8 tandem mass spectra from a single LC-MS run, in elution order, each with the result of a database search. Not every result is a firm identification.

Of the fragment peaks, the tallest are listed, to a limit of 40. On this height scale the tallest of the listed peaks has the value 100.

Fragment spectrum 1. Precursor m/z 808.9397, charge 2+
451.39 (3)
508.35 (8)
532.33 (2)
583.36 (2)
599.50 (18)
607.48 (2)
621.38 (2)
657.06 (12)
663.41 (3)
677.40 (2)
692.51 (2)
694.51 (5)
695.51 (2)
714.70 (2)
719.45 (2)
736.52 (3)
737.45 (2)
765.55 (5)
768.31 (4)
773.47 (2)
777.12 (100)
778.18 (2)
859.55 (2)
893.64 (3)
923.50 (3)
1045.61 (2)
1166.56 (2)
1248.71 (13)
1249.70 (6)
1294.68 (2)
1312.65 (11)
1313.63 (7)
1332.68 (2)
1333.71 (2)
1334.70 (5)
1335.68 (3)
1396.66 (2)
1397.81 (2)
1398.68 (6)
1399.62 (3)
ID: [Acetyl]-M[Oxidation]DDK[iTRAQ8plex]ASVGK[iTRAQ8plex] - secure
Error: -3.2 ppm
Measured neutral mass: 1615.865 Da
Interpreted peaks:
ion	m/z
y1 +K[iTRAQ8plex]	451.39
y2 +G	508.35
y3 +V	607.48
y4 +S	694.51
y5 +A	765.55
y6++ +K[iTRAQ8plex]	599.50
y7++ +D	657.06
b5	923.50
b8 +SVG	1166.56
y4-NH3	677.40
y4 13C	695.51

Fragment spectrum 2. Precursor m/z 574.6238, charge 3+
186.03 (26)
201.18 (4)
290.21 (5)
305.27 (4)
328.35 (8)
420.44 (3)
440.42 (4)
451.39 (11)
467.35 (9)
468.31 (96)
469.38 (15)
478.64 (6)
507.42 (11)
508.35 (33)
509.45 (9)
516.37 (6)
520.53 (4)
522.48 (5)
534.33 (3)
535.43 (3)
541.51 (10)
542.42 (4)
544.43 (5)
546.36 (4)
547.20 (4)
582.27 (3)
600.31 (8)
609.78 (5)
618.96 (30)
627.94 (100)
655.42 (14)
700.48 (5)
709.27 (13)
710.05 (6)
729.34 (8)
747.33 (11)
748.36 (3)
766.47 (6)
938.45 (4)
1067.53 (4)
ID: [iTRAQ8plex]-YPGSGDGEM[Oxidation]GK[iTRAQ8plex] - secure
Error: -3.2 ppm
Measured neutral mass: 1720.850 Da
Interpreted peaks:
ion	m/z
y1 +K[iTRAQ8plex]	451.39
y2 +G	508.35
y3 +M[Oxidation]	655.42
y3++	328.35
y6++ +DGE	478.64
y7++ +G	507.42
y10++ +PGS	627.94
b1 +[iTRAQ8plex]-Y	468.31
b4 +PGS	709.27
b7 +GDG	938.45
b8 +E	1067.53
b8++	534.33
y10-H2O++	618.96
a1	440.42
b1 13C	469.38
y2 13C	509.45

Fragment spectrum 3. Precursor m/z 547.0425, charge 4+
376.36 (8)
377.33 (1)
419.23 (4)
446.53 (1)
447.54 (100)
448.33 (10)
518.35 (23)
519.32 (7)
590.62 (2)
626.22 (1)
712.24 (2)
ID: [iTRAQ8plex]-TIDEGDADEVTK[iTRAQ8plex]QR - probable
Error: -3.4 ppm
Measured neutral mass: 2184.141 Da
Interpreted peaks:
ion	m/z
y4++	419.23
y11+++	518.35

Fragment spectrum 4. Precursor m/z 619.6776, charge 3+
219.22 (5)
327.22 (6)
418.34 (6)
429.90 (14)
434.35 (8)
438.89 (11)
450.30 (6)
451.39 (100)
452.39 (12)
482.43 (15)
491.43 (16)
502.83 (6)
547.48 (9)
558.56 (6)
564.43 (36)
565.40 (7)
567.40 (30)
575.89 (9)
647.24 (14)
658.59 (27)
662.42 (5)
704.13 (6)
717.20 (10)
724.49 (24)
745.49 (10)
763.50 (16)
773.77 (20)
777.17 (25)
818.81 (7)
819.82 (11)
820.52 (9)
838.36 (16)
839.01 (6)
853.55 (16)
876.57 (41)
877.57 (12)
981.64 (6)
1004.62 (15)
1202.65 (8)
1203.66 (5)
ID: [iTRAQ8plex]-ELDTIQEC[Carbamidomethyl]IK[iTRAQ8plex] - secure
Error: -3.5 ppm
Measured neutral mass: 1856.011 Da
Interpreted peaks:
ion	m/z
y1 +K[iTRAQ8plex]	451.39
y2 +I	564.43
y3 +C[Carbamidomethyl]	724.49
y4 +E	853.55
y5 +Q	981.64
y5++	491.43
b1 +[iTRAQ8plex]-E	434.35
b3 +LD	662.42
b4 +T	763.50
b5 +I	876.57
b5++	438.89
b6 +Q	1004.62
b6++	502.83
b7++ +E	567.40
y5-H2O++	482.43
b4-H2O	745.49
b5-H2O++	429.90
b7-H2O++	558.56
b2 or y2-NH3	547.48
b8++ or y8-H2O++	647.24
y1 13C	452.39
y2 13C	565.40
b5 13C	877.57

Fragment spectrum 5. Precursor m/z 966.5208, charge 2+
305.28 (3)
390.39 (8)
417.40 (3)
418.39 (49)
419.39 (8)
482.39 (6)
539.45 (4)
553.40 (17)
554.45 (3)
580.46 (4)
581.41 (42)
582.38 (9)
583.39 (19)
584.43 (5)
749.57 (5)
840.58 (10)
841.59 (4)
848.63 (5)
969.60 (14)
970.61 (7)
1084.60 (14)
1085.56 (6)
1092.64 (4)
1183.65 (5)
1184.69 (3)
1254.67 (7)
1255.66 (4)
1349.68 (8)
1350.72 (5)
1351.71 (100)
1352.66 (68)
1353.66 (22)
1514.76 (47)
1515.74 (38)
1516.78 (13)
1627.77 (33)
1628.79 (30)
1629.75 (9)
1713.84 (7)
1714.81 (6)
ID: [iTRAQ8plex]-LYPAVDEQETPLPR - secure
Error: -1.9 ppm
Measured neutral mass: 1931.027 Da
Interpreted peaks:
ion	m/z
y4	482.39
y5 +T	583.39
y7 +QE	840.58
y8 +E	969.60
y9 +D	1084.60
y10 +V	1183.65
y11 +A	1254.67
y12 +P	1351.71
y13 +Y	1514.76
b1 +[iTRAQ8plex]-L	418.39
b2 +Y	581.41
b4 +PA	749.57
b5 +V	848.63
b7 +DE	1092.64
b9 +QE	1349.68
a1	390.39
a2	553.40
b1 13C	419.39
b2 13C	582.38
y5 13C	584.43
y7 13C	841.59
y8 13C	970.61
y9 13C	1085.56
y10 13C	1184.69
y11 13C	1255.66
b9 13C	1350.72
y12 13C	1352.66
y13 13C	1515.74

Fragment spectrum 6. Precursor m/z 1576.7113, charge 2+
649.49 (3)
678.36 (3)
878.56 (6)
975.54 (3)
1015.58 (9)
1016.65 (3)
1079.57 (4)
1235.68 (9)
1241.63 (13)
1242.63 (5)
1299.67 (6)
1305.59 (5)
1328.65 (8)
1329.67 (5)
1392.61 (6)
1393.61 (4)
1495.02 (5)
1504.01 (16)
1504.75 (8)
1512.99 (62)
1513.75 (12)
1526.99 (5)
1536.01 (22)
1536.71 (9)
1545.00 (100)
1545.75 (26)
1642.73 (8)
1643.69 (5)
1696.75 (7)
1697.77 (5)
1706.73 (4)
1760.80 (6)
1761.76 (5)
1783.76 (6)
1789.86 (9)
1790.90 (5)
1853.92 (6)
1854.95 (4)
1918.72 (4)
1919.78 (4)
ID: [iTRAQ8plex]-SEQSSM[Oxidation]SIEFGQESPEHSLAM[Oxidation]DFSR - probable
Error: +2.0 ppm
Measured neutral mass: 3151.408 Da
Interpreted peaks:
ion	m/z
y9	1079.57
y11 +PE	1305.59
y12 +S	1392.61
y15 +GQE	1706.73
y16 +F	1853.92
b3 +[iTRAQ8plex]-SEQ	649.49
b9	1299.67
b13	1760.80
b20++	1241.63
y13-NH3	1504.75
y12 13C	1393.61
b13 13C	1761.76
y16 13C	1854.95

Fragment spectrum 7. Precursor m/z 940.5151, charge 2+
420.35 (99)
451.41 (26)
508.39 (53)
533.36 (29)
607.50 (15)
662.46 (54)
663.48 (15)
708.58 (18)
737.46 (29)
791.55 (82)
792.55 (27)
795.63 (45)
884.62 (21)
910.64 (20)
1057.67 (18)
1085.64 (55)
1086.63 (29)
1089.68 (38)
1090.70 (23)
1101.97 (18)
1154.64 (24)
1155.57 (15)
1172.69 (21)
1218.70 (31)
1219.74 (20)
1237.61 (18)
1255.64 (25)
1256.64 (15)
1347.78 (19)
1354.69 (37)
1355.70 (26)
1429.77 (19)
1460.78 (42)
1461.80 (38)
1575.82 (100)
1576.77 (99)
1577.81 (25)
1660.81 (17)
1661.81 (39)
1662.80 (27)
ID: [iTRAQ8plex]-DLEEFFSTVGK[iTRAQ8plex] - secure
Error: -1.7 ppm
Measured neutral mass: 1879.016 Da
Interpreted peaks:
ion	m/z
y1 +K[iTRAQ8plex]	451.41
y2 +G	508.39
y3 +V	607.50
y4 +T	708.58
y5 +S	795.63
y7 +FF	1089.68
y8 +E	1218.70
y9 +E	1347.78
y10 +L	1460.78
b1 +[iTRAQ8plex]-D	420.35
b2 +L	533.36
b3 +E	662.46
b4 +E	791.55
b6 +FF	1085.64
b7 +S	1172.69
b10 +TVG	1429.77
b7-H2O	1154.64
b8-H2O	1255.64
b9-H2O	1354.69
a6	1057.67
b3 13C	663.48
b4 13C	792.55
b6 13C	1086.63
y7 13C	1090.70
b7-H2O 13C	1155.57
y8 13C	1219.74
b8-H2O 13C	1256.64
b9-H2O 13C	1355.70
y10 13C	1461.80

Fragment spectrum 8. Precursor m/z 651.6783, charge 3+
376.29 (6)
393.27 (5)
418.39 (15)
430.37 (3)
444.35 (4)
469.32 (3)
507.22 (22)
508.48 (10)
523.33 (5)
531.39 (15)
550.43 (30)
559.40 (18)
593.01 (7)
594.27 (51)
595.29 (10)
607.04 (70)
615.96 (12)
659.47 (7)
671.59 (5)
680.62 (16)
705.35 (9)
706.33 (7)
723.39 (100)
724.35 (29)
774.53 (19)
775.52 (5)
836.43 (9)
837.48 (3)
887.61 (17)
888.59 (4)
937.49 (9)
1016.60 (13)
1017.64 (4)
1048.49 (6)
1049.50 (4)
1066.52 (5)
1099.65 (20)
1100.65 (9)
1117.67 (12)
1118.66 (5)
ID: [iTRAQ8plex]-FAEAPSC[Carbamidomethyl]LIIQM[Oxidation]PR - uncertain
Measured neutral mass: 1952.013 Da
Interpreted peaks:
ion	m/z
y10++	615.96
b2 +[iTRAQ8plex]-FA	523.33
b4 +EA	723.39
y10-H2O++	607.04
b4-H2O	705.35
b4 13C	724.35

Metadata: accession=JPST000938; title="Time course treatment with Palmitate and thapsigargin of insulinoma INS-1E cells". The sample was obtained from Rattus rattus. Conditions of this sample: material: INS-1E insulinoma cells; strain: INS-1E. Protein digestion was performed with trypsin. Data were collected with CID fragmentation on LTQ Orbitrap Velos. Fragment masses are of low resolution, good to about 0.5 m/z.